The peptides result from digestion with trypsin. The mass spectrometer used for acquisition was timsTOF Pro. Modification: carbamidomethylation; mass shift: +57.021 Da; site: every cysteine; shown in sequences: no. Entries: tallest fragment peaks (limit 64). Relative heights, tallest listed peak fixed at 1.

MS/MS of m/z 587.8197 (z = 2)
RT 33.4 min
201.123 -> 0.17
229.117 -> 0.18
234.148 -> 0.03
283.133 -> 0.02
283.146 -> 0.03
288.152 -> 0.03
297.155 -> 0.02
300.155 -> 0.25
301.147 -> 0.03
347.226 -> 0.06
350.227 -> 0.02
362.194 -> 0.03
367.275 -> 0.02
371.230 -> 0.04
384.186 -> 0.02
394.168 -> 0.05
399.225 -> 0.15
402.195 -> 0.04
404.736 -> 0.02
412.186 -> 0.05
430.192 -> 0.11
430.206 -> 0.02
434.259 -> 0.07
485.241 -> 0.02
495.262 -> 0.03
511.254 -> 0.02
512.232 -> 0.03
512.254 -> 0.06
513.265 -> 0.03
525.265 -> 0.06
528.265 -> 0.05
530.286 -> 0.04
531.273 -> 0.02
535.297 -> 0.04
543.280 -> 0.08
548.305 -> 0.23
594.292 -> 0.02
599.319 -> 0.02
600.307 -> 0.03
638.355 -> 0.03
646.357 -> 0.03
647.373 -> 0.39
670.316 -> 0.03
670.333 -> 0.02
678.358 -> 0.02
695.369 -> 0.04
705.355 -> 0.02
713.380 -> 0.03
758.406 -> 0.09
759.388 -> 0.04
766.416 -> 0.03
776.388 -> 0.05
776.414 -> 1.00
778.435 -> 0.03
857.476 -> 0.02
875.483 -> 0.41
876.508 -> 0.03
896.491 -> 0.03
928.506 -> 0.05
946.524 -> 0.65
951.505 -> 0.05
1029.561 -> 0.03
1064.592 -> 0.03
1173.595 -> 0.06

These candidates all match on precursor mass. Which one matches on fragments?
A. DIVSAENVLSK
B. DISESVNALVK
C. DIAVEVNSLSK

DIAVEVNSLSK, listed as C. For the b and y ions, the match counts are 4 for A, 2 for B and 12 for C.

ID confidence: 0.99
Explained peaks:
776.414 y7
946.524 y9
875.483 y8
647.373 y6
300.155 b3
548.305 y5
229.117 b2
201.123 a2
399.225 b4
430.192 internal-EVNS
758.406 y7-H2O
434.259 y4
347.226 y3
928.506 y9-H2O
528.265 b5
402.195 internal-NSLS
530.286 y5-H2O
371.230 a4
759.388 y7-NH3
234.148 y2
857.476 y8-H2O
531.273 y5-NH3